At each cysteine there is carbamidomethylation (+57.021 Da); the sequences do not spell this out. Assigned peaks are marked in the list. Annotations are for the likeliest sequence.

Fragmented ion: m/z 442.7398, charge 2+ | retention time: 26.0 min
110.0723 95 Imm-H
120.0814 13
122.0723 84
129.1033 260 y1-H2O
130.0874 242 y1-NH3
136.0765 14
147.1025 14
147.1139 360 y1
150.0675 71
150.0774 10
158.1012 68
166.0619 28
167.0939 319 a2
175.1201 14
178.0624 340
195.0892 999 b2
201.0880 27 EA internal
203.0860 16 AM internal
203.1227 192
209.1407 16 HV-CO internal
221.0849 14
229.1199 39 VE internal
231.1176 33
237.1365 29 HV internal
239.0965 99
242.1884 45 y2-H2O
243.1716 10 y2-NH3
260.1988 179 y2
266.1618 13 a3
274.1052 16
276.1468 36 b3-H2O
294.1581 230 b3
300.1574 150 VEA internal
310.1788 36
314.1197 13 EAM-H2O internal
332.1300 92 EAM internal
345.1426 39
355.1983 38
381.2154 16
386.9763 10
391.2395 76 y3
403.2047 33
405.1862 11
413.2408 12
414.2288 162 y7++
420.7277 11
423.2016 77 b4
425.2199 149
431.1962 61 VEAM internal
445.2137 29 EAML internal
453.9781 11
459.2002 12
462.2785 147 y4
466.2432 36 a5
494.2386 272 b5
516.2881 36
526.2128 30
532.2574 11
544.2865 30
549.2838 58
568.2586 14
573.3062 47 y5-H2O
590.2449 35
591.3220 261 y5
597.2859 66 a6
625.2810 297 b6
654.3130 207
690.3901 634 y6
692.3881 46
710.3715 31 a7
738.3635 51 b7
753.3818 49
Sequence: GHVEAMLK, 0.99
PTMs: none
Mass error: +7.3 ppm
Bond coverage: 7 of 7
Source protein: Ras and Rab interactor 2 (RIN2, Q8WYP3)
Location: 605-612
Protein's organism: Homo sapiens
Neutral mass: 883.465 Da
Residues whose order the peaks leave open: none

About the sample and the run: The origin of the sample is Homo sapiens. The digestion used trypsin. Ion dissociation was performed by HCD.